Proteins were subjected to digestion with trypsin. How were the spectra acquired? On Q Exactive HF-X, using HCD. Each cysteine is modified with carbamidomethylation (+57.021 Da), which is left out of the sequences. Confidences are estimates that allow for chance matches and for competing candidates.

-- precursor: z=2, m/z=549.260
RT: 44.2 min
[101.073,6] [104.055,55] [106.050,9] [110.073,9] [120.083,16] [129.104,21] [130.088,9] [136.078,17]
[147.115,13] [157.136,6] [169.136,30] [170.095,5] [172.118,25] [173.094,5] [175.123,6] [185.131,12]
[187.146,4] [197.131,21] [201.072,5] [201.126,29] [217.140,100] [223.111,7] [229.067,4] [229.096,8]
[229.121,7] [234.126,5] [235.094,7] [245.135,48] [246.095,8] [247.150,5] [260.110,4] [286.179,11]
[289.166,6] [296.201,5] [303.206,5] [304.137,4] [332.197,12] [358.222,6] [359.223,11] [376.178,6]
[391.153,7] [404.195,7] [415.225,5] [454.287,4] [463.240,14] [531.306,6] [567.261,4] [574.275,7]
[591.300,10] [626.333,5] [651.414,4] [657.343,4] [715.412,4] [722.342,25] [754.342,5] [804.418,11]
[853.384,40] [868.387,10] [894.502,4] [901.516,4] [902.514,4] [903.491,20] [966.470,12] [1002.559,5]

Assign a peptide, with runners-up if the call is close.
MLMMQMGQK
Match confidence: high, 99%

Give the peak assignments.
101.07: Imm-Q
104.06: Imm-M
129.10: y1-H2O
130.09: y1-NH3
147.12: y1
217.14: a2
245.14: b2
260.11: int MQ
332.20: y3
376.18: b3
391.15: int MMQ
463.24: y4
574.28: y5-NH3
591.30: y5
722.34: y6
853.38: y7
966.47: y8

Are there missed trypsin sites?
None.

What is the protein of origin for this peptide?
UPF0154 protein CKN69_09320 (CKN69_09320, A0A2R8A0C9, Carnobacterium divergens), residues 46 to 54 (other genes whose proteins hold it: 2).

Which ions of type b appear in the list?
b2 and b3.